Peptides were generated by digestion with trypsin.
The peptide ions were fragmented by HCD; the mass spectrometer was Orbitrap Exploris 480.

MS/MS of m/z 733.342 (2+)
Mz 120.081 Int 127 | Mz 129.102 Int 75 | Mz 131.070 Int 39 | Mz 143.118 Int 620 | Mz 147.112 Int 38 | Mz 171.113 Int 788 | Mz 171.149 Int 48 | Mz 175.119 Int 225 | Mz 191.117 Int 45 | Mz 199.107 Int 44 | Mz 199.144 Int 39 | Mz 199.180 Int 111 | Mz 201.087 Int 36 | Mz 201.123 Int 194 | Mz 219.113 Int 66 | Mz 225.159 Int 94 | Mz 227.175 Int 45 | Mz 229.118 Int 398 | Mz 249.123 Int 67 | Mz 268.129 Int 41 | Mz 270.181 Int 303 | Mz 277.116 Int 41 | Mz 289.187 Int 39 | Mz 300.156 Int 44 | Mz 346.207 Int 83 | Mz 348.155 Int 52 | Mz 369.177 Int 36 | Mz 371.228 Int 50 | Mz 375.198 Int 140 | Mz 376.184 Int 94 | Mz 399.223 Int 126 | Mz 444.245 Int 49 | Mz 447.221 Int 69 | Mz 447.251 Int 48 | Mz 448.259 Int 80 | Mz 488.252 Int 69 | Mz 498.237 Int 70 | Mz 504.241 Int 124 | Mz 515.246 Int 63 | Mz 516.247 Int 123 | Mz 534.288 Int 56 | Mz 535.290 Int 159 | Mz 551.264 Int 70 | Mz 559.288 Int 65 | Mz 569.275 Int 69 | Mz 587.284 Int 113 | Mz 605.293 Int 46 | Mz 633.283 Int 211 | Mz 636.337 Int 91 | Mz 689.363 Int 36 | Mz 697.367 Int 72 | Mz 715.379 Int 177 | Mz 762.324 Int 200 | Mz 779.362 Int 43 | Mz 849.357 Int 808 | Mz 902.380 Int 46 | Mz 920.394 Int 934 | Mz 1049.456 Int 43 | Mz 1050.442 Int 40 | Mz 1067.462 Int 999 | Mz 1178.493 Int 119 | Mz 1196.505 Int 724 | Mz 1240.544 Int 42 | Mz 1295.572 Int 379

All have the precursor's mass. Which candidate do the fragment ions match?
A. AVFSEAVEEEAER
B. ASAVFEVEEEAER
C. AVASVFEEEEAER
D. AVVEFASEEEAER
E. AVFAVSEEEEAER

Which one? D, AVVEFASEEEAER. The b and y ions that match come to 8 for A, 6 for B, 7 for C, 13 for D and 7 for E.

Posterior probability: 99%
Explained peaks: Imm-F (120.081), a2 (143.118), b2 (171.113), int(VV-CO) (171.149), y1 (175.119), int(FA-CO) (191.117), int(VV) (199.144), int(EA) (201.087), int(VE-CO) (201.123), int(FA) (219.113), int(VE) (229.118), int(EF-CO) (249.123), b3 (270.181), int(EF) (277.116), int(EFA) (348.155), a4 (371.228), y3 (375.198), int(VEF) (376.184), b4 (399.223), int(VEFA) (447.221), y4 (504.241), y5 (633.283), y6 (762.324), y7 (849.357), y8-H2O (902.380), y8 (920.394), y9-H2O (1049.456), y9-NH3 (1050.442), y9 (1067.462), y10-H2O (1178.493), y10 (1196.505), y11 (1295.572)